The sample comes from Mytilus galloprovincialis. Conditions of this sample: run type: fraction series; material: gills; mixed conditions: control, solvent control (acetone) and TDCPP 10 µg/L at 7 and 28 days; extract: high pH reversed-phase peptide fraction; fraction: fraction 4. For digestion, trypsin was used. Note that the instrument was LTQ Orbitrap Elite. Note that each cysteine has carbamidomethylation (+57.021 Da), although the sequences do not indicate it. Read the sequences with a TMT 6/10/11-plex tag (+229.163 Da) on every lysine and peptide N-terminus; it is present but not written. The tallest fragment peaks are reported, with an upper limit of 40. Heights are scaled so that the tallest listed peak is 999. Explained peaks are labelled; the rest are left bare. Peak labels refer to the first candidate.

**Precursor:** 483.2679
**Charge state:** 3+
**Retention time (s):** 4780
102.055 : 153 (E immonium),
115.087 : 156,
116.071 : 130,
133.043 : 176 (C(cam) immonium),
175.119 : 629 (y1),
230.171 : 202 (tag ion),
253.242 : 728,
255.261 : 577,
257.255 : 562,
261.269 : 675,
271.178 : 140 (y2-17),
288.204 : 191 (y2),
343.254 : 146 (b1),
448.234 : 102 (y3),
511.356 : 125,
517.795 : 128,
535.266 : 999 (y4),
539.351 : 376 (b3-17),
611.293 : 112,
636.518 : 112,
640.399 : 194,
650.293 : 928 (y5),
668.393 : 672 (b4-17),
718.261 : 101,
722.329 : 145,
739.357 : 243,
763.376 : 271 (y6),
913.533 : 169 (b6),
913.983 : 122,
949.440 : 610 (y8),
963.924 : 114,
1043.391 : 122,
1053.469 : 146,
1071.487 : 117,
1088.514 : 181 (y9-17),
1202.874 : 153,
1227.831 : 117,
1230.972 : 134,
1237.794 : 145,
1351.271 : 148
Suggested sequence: LRGEIDSCLR
P(correct): 0.99
Next best: none found
Molecular formula: C57[13C]4H107N18[15N]O19S
Monoisotopic mass: 1446.7816 Da
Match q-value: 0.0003
Measured neutral mass: 1446.782 Da